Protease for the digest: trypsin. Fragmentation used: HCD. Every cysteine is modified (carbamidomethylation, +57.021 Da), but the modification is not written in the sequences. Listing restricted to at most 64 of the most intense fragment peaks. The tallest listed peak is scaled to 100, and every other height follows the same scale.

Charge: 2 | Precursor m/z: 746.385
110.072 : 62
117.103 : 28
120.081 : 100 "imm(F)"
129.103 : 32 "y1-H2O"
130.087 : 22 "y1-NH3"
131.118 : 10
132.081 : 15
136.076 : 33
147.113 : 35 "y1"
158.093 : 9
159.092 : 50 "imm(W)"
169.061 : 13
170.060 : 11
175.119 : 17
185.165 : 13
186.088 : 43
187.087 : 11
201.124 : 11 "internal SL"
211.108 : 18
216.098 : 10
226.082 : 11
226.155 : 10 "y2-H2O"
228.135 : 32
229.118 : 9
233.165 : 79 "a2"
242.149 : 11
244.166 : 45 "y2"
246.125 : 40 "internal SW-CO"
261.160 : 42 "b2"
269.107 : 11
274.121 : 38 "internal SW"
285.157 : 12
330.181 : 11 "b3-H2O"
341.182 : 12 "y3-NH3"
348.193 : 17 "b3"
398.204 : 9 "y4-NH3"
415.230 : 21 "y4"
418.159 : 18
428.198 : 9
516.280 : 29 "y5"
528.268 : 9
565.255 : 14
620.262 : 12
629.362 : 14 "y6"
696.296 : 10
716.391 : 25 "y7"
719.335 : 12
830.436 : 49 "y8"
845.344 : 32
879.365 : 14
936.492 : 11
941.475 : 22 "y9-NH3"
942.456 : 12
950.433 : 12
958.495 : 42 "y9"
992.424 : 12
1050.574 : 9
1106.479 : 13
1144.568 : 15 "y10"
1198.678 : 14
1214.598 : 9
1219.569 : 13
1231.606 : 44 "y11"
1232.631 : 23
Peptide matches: {"LFSWQNSLTGNPK": "firm"}
Modifications: none
Theoretical neutral mass: 1490.7518 Da
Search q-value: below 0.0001
Residues whose order the peaks leave open: L1-F2, G10-N11